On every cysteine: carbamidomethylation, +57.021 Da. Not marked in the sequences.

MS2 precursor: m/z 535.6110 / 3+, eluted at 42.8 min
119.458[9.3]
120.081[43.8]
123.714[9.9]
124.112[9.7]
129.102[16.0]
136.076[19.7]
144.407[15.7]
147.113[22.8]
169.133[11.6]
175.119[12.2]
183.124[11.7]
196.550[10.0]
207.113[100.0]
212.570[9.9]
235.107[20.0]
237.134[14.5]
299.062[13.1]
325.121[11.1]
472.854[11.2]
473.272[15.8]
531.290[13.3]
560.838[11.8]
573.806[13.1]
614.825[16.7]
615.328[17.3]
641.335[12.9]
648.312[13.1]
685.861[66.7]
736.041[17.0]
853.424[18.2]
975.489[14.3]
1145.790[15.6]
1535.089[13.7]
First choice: SFAAPRPYSPATPSR (confidence 90%)
Modifications: none
Calculated mass: 1603.8107 Da
Precursor mass error: +0.3 ppm
Matched intensity: 53%
Backbone bonds with an ion: 5 of 14
Source protein: Cordon-bleu WH2 repeat protein like 1 (COBLL1, A0A671XJD6)
Neutral mass: 1603.811 Da
Explained peaks:
119.458[9.3] none
120.081[43.8] imm(F)
123.714[9.9] none
124.112[9.7] none
129.102[16.0] none
136.076[19.7] imm(Y)
144.407[15.7] none
147.113[22.8] none
169.133[11.6] none
175.119[12.2] y1
183.124[11.7] none
196.550[10.0] none
207.113[100.0] a2
212.570[9.9] none
235.107[20.0] b2
237.134[14.5] none
299.062[13.1] none
325.121[11.1] none
472.854[11.2] none
473.272[15.8] none
531.290[13.3] y5
560.838[11.8] none
573.806[13.1] none
614.825[16.7] y11^2
615.328[17.3] y11^2 M+1
641.335[12.9] y12-H2O^2
648.312[13.1] none
685.861[66.7] y13^2
736.041[17.0] none
853.424[18.2] none
975.489[14.3] y9
1145.790[15.6] none
1535.089[13.7] none

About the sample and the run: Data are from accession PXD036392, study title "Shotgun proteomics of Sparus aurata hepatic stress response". The sample was prepared from Sparus aurata. Label-free shotgun proteomics of gilthead seabream liver to characterise the hepatic stress response. Three separate trials (overcrowding, repeated net handling with air exposure, and hypoxia) each compared a control group with a challenged group in triplicate tanks, with two fish sampled per tank. Recorded for this sample: material: liver; trial: overcrowding; time: 54 days. Proteins were cut into peptides with trypsin. MS/MS acquired on Q Exactive.